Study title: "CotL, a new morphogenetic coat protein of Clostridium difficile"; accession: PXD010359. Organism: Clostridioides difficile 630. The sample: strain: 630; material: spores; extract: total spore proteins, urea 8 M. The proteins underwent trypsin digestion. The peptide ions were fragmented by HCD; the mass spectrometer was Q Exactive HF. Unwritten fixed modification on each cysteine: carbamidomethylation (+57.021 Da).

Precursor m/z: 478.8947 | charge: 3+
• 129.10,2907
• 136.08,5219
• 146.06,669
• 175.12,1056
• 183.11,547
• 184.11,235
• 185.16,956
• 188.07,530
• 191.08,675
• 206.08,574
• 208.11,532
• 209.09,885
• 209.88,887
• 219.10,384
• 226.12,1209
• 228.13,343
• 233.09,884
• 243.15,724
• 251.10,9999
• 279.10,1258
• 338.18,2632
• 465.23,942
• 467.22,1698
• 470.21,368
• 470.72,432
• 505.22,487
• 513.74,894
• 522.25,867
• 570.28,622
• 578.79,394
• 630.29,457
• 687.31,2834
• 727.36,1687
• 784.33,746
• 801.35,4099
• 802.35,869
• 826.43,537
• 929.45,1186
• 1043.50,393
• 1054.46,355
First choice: DYINKNGYEYR (almost certain, 99%)
Mods: none; Elemental formula: C64H91N17O21; Calculated mass: 1433.6575 Da; Intensity explained: 69%; Species: Clostridioides difficile
Fragment annotation:
175.12,y1
338.18,y2
467.22,y3
630.29,y4
687.31,y5
801.35,y6
929.45,y7
465.23,y7(2+)
1043.50,y8
522.25,y8(2+)
578.79,y9(2+)
279.10,b2
784.33,y6-17
513.74,y8-17(2+)
570.28,y9-17(2+)
251.10,a2
228.13,IN internal
243.15,NK internal
136.08,imm(Y)